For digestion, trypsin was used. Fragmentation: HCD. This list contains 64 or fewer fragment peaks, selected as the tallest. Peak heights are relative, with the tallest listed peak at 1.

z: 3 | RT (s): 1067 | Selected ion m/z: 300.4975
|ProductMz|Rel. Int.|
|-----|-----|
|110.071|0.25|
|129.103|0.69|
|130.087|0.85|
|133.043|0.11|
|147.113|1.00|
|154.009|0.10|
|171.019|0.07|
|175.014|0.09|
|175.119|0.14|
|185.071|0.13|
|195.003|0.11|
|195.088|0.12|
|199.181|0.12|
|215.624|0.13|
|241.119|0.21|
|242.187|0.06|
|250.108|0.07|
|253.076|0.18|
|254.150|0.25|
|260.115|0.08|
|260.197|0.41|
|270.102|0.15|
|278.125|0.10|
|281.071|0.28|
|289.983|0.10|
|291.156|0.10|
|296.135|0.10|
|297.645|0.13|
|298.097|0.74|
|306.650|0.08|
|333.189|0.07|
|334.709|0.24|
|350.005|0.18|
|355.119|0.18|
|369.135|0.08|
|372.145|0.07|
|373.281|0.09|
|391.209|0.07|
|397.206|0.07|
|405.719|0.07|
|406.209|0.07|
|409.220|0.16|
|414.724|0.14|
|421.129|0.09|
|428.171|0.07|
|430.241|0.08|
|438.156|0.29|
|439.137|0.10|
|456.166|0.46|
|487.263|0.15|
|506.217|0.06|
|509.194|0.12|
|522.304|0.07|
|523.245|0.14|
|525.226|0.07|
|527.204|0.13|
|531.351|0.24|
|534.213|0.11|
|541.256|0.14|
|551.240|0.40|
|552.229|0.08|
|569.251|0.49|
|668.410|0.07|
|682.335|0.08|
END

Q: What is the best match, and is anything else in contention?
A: AC[Carbamidomethyl]HGTLIK
Confidence: confident, 99%

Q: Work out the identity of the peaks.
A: {"Imm-H": 110.07, "y1-H2O": 129.10, "y1-NH3": 130.09, "Imm-C(cam)": 133.04, "y1": 147.11, "b3++": 185.07, "y2-H2O": 242.19, "y2": 260.20, "internal HGT-H2O": 278.13, "internal HGT": 296.14, "y6++": 334.71, "internal C[Carbamidomethyl]HG": 355.12, "b3": 369.14, "y3": 373.28, "y7-H2O++": 405.72, "y7-NH3++": 406.21, "internal HGTL": 409.22, "y7++": 414.72, "internal C[Carbamidomethyl]HGT": 456.17, "b5-H2O": 509.19, "b5": 527.20, "y5": 531.35, "y6": 668.41}

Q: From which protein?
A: Microtubule-actin cross-linking factor 1, isoforms 1/2/3/4/5 (MACF1, Q9UPN3), residues 1282 to 1289.

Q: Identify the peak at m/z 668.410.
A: m/z 668.410 is y6: the last 6 residues (HGTLIK), charge 1+.